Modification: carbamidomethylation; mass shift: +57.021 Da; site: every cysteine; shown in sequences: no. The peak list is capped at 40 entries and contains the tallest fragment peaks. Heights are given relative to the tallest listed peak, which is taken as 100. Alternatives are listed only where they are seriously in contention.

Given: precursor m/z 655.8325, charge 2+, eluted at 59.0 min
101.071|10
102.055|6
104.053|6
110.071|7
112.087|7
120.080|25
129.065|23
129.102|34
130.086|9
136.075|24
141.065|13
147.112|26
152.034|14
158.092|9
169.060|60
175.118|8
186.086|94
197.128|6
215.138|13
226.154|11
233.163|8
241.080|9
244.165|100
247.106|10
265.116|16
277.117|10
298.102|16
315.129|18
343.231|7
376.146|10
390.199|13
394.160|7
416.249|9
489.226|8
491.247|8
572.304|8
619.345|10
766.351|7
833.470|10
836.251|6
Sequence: GQEYTIEFVPK
Match probability: 0.99
Mods: none
Mass error: -3.8 ppm
Intensity explained: 81%
Bond coverage: 7 of 10
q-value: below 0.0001
Taxon: Nitrospira moscoviensis
Order taken from the database: G1-Q2, T5-I6, E7-F8
Peak labels:
244.165 y2
186.086 b2
169.060 b2-NH3
129.102 y1-H2O
147.112 y1
120.080 imm(F)
136.075 imm(Y)
315.129 b3
298.102 b3-NH3
265.116 int YT
390.199 int IEF
215.138 int TI
226.154 y2-H2O
376.146 int EYT-H2O
247.106 int YT-H2O
101.071 imm(Q)
277.117 int EF
619.345 y5
833.470 y7
158.092 a2
130.086 y1-NH3
491.247 int TIEF
343.231 y3
394.160 int EYT
102.055 imm(E)
197.128 int VP

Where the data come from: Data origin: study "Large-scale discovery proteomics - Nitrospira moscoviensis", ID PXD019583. Source organism: Nitrospira moscoviensis. Experimental condition: run type: fraction series; strain: M-1; genome: NZ_CP011801.1; material: cells; medium: NOB mineral salts medium with nitrite; setting: membrane bioreactor, steady state; extract: soluble protein fraction, high pH reversed-phase fractionated; fraction: high pH fraction 8. Digested with trypsin. Source instrument: Q Exactive.